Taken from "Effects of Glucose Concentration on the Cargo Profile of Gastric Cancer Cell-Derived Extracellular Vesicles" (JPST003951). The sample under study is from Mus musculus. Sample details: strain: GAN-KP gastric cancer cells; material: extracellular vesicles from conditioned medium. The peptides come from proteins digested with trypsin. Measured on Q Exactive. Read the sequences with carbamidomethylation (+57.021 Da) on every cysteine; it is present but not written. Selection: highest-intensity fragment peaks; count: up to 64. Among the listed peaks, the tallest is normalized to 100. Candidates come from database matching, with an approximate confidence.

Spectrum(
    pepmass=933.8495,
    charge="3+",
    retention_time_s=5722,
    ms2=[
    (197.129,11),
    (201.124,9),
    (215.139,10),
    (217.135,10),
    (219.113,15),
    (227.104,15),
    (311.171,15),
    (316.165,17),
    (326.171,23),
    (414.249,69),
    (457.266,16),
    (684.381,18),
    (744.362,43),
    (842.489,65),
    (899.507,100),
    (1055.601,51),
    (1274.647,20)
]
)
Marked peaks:
mz,ion
414.25,y4
842.49,y8
899.51,y9
1055.60,y11
215.14,b2
457.27,b4
197.13,b2-H2O
326.17,b3-H2O
219.11,int FA
311.17,int GVGP
316.17,int PFA
Top candidate: ITELLNPGDVLFDVFAGVGPFAIPAAR - 0.90
Modified residues: none
Chemical formula: C132H203N31O36
Error: +9.3 ppm
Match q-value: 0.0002
Protein match: tRNA (guanine(37)-N(1))-methyltransferase (Trmt5, Q9D0C4)
Protein positions: 285-311
Measured neutral mass: 2798.527 Da